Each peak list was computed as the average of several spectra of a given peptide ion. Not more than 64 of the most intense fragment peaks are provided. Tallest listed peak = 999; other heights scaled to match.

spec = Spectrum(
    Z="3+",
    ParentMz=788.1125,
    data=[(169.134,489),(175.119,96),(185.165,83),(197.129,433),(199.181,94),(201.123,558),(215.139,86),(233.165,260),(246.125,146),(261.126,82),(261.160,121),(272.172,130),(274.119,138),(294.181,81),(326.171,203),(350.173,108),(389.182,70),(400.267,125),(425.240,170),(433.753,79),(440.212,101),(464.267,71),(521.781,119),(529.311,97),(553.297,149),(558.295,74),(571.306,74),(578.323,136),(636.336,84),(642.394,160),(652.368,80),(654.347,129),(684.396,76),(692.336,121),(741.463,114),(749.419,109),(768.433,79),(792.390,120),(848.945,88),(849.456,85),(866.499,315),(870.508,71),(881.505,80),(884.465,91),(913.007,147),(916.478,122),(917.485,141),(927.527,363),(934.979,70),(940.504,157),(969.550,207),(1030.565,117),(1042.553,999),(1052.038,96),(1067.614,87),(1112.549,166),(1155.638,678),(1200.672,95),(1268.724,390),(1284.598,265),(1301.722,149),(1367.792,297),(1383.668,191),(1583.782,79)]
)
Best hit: DLPVLGADTIVILN[+0.9840]GEVLEKPR (0.99)
Modified residues: deamidation on N14
Molecular formula: C106H180N26O34
Monoisotopic mass: 2361.3155 Da
Intensity explained: 59%
Protein match: dTTP/UTP pyrophosphatase (yhdE, P25536)
Residues: 63-84
Organism: Escherichia coli
Stretches of unproven order: D1-L2, G6-I10
Explained peaks: 175.119 -> y1+; 272.172 -> y2+; 400.267 -> y3+; 529.311 -> y4+; 642.394 -> y5+; 741.463 -> y6+; 870.508 -> y7+; 927.527 -> y8+; 464.267 -> y8++; 1042.553 -> y9+; 521.781 -> y9++; 1155.638 -> y10+; 578.323 -> y10++; 1268.724 -> y11+; 1367.792 -> y12+; 684.396 -> y12++; 913.007 -> y17++; 969.550 -> y18++; 1067.614 -> y20++; 326.171 -> b3+; 425.240 -> b4+; 201.123 -> a2+; 169.134 -> internal-PV-CO; 197.129 -> internal-PV; 215.139 -> internal-TI; 553.297 -> internal-PVLGAD

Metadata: The specimen is from Escherichia coli. Note that fragmentation was by HCD.